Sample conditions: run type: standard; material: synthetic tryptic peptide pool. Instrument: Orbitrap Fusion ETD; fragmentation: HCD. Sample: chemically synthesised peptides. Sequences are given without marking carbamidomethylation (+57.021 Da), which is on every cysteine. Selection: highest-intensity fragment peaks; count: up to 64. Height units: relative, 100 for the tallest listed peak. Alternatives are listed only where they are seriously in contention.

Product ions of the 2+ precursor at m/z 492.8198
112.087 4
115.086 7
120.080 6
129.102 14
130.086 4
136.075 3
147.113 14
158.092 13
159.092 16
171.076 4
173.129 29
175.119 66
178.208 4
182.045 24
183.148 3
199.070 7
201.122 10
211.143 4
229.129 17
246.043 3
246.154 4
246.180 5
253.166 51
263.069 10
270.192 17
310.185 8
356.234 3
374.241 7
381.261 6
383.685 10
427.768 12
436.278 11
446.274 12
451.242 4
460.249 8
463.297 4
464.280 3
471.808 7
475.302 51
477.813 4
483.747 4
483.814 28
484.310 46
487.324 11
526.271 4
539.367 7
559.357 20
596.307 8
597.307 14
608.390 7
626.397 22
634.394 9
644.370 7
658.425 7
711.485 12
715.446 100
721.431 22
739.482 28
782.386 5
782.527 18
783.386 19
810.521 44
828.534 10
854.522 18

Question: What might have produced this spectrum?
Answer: LRGVLSLAR
Certainty: 0.99
Lower-ranked matches: -

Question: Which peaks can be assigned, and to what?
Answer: immonium R-NH3 at 112.087 | y1-NH3 at 158.092 | int. LS-CO at 173.129 | y1 at 175.119 | int. LS at 201.122 | y2-NH3 at 229.129 | y2 at 246.154 | b2-NH3 at 253.166 | b2 at 270.192 | b3-NH3 at 310.185 | y8-NH3++ at 427.768 | y8++ at 436.278 | y4 at 446.274 | parent-H2O++ at 483.814 | parent-NH3++ at 484.310 | b5 at 539.367 | y5 at 559.357 | b6-H2O at 608.390 | b6 at 626.397 | y6 at 658.425 | a7 at 711.485 | y7 at 715.446 | b7 at 739.482 | a8 at 782.527 | b8 at 810.521 | y8-NH3 at 854.522

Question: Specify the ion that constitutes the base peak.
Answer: m/z 715.446 is assigned as y7, that is, the last 7 residues (GVLSLAR), charge 1+.

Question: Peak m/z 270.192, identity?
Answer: The identity of the m/z 270.192 peak is b2: the first 2 residues (LR), charge 1+.

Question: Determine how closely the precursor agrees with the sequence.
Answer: By calculation the m/z is 492.8193, which means an error of +1.1 ppm.

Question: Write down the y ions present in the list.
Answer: y1, y2, y4, y5, y6, y7 and y8.